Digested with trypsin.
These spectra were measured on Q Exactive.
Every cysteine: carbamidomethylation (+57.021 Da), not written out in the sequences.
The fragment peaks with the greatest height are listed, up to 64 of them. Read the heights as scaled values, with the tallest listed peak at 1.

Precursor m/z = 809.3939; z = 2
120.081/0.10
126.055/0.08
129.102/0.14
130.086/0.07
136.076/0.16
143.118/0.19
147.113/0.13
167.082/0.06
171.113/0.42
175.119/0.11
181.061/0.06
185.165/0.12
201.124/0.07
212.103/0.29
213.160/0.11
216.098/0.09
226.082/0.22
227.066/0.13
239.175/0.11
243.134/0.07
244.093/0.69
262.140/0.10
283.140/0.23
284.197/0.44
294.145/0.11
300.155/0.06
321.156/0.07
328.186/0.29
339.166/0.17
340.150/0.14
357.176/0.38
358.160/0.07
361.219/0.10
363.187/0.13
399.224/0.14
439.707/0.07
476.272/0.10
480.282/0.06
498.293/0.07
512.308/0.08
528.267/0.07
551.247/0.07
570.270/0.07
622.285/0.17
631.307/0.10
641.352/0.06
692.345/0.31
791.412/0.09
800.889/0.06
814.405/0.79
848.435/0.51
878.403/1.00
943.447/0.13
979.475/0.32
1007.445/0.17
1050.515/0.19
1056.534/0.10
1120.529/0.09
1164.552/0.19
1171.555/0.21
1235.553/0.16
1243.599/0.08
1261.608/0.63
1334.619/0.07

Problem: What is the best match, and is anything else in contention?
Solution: QDLPNAMGVSELTDK - 0.99

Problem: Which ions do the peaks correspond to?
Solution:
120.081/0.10 [unassigned]
126.055/0.08 [unassigned]
129.102/0.14 [y1-H2O]
130.086/0.07 [y1-NH3]
136.076/0.16 [unassigned]
143.118/0.19 [unassigned]
147.113/0.13 [y1]
167.082/0.06 [unassigned]
171.113/0.42 [unassigned]
175.119/0.11 [unassigned]
181.061/0.06 [unassigned]
185.165/0.12 [unassigned]
201.124/0.07 [unassigned]
212.103/0.29 [int(PN)]
213.160/0.11 [unassigned]
216.098/0.09 [a2]
226.082/0.22 [b2-H2O]
227.066/0.13 [b2-NH3]
239.175/0.11 [unassigned]
243.134/0.07 [int(EL)]
244.093/0.69 [b2]
262.140/0.10 [y2]
283.140/0.23 [int(PNA)]
284.197/0.44 [unassigned]
294.145/0.11 [unassigned]
300.155/0.06 [unassigned]
321.156/0.07 [unassigned]
328.186/0.29 [unassigned]
339.166/0.17 [b3-H2O]
340.150/0.14 [b3-NH3]
357.176/0.38 [b3]
358.160/0.07 [unassigned]
361.219/0.10 [unassigned]
363.187/0.13 [y3]
399.224/0.14 [unassigned]
439.707/0.07 [unassigned]
476.272/0.10 [y4]
480.282/0.06 [unassigned]
498.293/0.07 [unassigned]
512.308/0.08 [unassigned]
528.267/0.07 [unassigned]
551.247/0.07 [b5-NH3]
570.270/0.07 [int(PNAMGV)]
622.285/0.17 [b6-NH3]
631.307/0.10 [y12++]
641.352/0.06 [unassigned]
692.345/0.31 [y6]
791.412/0.09 [y7]
800.889/0.06 [unassigned]
814.405/0.79 [unassigned]
848.435/0.51 [y8]
878.403/1.00 [unassigned]
943.447/0.13 [unassigned]
979.475/0.32 [y9]
1007.445/0.17 [unassigned]
1050.515/0.19 [y10]
1056.534/0.10 [unassigned]
1120.529/0.09 [unassigned]
1164.552/0.19 [y11]
1171.555/0.21 [unassigned]
1235.553/0.16 [unassigned]
1243.599/0.08 [y12-H2O]
1261.608/0.63 [y12]
1334.619/0.07 [unassigned]
Looks chimeric with: AVLVDLEPGTM[+15.9949]DSVR/2 at m/z 809.41, with 171.113 b2 | 175.119 y1 | 284.197 b3 | 361.219 y3 | 498.293 b5 | 878.403 y8 | 1007.445 y9 | 1120.529 y10 | 1235.553 y11 | 1334.619 y12